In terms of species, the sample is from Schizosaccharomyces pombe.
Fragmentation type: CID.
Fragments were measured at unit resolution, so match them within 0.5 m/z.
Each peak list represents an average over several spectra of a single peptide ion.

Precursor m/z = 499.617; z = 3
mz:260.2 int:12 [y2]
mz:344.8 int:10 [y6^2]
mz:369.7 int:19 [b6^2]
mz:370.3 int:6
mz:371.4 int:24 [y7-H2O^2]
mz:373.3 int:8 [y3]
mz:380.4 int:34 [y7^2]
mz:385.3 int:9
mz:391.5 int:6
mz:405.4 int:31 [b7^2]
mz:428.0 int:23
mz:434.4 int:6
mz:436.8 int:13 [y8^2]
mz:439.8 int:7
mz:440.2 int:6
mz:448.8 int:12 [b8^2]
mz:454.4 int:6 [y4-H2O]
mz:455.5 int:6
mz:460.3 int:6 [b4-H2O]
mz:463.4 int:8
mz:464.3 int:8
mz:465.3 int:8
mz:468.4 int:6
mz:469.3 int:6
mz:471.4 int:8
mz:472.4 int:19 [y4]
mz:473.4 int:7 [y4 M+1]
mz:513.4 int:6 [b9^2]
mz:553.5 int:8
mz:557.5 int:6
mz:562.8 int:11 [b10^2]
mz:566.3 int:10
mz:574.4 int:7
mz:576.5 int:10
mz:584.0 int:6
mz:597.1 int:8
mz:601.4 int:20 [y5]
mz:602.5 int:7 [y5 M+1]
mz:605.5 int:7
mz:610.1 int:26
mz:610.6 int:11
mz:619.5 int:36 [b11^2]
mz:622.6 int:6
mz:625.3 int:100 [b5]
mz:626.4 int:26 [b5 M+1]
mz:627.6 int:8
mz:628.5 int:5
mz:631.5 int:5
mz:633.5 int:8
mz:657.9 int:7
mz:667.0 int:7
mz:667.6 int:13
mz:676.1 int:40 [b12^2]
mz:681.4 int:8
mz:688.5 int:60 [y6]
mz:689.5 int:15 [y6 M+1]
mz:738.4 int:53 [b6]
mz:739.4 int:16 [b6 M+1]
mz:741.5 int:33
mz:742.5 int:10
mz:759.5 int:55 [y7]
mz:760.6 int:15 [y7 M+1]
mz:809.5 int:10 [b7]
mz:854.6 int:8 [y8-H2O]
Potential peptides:
1) KYDAFIASEVLIK, 0.99
Mods: none; Formula: C71H113N15O20; Calculated monoisotopic mass: 1495.8286 Da; Share of listed intensity explained: 68%